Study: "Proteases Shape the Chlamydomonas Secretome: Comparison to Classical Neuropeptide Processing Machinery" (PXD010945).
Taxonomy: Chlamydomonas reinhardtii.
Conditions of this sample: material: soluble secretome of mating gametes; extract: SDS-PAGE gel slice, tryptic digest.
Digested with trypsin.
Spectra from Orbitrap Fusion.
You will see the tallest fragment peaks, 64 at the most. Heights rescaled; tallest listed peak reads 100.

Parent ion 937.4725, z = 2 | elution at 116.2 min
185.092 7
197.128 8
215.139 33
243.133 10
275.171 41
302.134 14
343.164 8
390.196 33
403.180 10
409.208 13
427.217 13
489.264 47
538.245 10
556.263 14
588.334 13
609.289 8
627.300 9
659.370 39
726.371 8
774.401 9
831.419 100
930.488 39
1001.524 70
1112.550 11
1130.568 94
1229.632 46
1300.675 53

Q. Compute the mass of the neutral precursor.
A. Neutral mass: 1872.930 Da; formula: (m/z − 1.00728) × 2.

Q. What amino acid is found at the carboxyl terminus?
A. Lysine (K)

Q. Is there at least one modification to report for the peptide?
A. No, there is none to report.

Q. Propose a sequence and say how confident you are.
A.
- ELTTEAVEAVGDAVVDGAK | 99%

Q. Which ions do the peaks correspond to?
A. 275.171 [y3] | 390.196 [y4] | 489.264 [y5] | 588.334 [y6] | 659.370 [y7] | 774.401 [y8] | 831.419 [y9] | 930.488 [y10] | 1001.524 [y11] | 1130.568 [y12] | 1229.632 [y13] | 1300.675 [y14] | 243.133 [b2] | 1112.550 [y12-18] | 427.217 [b4-18] | 556.263 [b5-18] | 627.300 [b6-18] | 726.371 [b7-18] | 215.139 [a2] | 302.134 [TEA internal] | 403.180 [TTEA internal]